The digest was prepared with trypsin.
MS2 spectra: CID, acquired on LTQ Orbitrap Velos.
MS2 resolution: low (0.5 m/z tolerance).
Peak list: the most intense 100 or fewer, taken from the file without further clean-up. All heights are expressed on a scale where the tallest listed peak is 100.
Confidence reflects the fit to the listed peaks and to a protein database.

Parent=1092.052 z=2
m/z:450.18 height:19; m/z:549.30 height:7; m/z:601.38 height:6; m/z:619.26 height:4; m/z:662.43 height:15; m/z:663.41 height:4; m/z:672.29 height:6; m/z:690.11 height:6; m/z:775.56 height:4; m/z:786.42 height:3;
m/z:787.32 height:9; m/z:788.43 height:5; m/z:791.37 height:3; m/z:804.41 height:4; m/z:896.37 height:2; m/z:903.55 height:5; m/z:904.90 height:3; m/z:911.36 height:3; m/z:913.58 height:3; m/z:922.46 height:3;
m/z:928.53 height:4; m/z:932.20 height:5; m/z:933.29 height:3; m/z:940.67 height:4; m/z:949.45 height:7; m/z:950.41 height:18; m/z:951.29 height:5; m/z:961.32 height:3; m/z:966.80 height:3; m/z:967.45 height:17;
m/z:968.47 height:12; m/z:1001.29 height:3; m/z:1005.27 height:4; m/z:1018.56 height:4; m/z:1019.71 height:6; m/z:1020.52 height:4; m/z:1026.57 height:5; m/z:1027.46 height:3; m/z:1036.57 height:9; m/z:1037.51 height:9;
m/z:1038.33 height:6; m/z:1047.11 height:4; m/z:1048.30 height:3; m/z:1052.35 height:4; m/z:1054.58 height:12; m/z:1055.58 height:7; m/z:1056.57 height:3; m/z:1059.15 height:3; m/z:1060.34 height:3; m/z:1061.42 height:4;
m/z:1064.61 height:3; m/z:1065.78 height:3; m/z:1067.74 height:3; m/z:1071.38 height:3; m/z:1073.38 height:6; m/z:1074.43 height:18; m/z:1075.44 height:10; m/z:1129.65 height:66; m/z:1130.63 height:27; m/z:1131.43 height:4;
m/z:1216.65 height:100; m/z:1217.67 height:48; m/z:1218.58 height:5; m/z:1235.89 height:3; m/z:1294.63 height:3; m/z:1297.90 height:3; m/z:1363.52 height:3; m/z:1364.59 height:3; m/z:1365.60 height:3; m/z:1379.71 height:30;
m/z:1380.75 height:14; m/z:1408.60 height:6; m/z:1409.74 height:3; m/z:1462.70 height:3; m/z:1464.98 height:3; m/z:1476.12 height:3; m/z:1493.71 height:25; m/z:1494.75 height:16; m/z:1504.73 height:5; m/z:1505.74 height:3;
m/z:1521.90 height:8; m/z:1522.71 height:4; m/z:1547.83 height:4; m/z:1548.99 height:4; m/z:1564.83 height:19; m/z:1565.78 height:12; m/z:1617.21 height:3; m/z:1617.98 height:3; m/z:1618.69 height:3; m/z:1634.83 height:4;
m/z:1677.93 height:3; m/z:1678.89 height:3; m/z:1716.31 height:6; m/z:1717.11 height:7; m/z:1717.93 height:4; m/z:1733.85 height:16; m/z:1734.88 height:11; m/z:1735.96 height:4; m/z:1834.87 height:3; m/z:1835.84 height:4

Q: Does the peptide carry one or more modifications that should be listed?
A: The answer is no.

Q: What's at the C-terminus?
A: Arginine [R].

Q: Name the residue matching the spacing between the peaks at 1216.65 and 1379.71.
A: Delta = 163.06; match: tyrosine (Y) (residue mass 163.06).

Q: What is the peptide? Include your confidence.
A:
#1 TAADFLANYSPEQILVTSSR [0.99]

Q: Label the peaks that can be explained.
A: y11 (1216.65); y10 (1129.65); y11 isotope (1217.67); y12 (1379.71); y10 isotope (1130.63); y13 (1493.71); y4 (450.18); y14 (1564.83); b9-NH3 (950.41); b9 (967.45); y13 isotope (1494.75); b16 (1733.85); y6 (662.43); y12 isotope (1380.75); y14 isotope (1565.78); b10 (1054.58); b9 isotope (968.47); b16 isotope (1734.88); b10-H2O (1036.57); b8-NH3 (787.32); b10 isotope (1055.58); b9-H2O (949.45); y5 (549.30); b7-H2O (672.29); b6-H2O (601.38); b13 (1408.60); b14-NH3 (1504.73); b8-NH3 isotope (788.43); b9-NH3 isotope (951.29); y8 (903.55); b15 (1634.83); y6 isotope (663.41); y7 (775.56); b6 (619.26); b8 (804.41); y14-NH3 isotope (1548.99); b17 isotope (1835.84); y14-NH3 (1547.83); y15 (1677.93); y15 isotope (1678.89); b13 isotope (1409.74); b17 (1834.87); b14-NH3 isotope (1505.74); b8-H2O (786.42)

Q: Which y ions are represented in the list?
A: y4, y5, y6, y7, y8, y10, y11, y12, y13, y14 and y15.

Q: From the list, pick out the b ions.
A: b6, b8, b9, b10, b13, b15, b16 and b17.